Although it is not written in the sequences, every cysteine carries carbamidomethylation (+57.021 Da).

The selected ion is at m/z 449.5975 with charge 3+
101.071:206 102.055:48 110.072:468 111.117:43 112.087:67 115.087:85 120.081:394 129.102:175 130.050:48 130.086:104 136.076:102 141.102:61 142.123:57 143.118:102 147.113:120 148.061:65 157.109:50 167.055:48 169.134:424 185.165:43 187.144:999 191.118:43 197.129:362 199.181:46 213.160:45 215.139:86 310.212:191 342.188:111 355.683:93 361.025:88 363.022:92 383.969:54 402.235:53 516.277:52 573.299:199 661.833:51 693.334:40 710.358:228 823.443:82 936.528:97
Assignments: 110.07 imm. H | 129.10 y1-H2O | 130.09 y1-NH3 | 147.11 y1 | 185.17 int VL-CO | 187.14 a2 | 197.13 b2-H2O | 213.16 int VL | 215.14 b2 | 310.21 int LPV | 355.68 y7^2 | 402.24 y4 | 516.28 y5 | 573.30 y6 | 693.33 y7-NH3 | 710.36 y7 | 823.44 y8 | 936.53 y9
Candidate sequences: {"TLPVLIHGNGPTK": 0.99}
Precursor error: -0.8 ppm | Bond coverage: 8 of 12 | Protein match: Procollagen-lysine,2-oxoglutarate 5-dioxygenase 1 (PLOD1, Q02809) | Position in protein: 235-247 | Taxon: Homo sapiens | Order taken from the database: T1-L2, P3-V4, G10-T12

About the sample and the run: Sampled organism(s): Homo sapiens. Experimental condition: material: cells; method: Q Exactive LC-MS/MS. MS/MS fragmentation: HCD.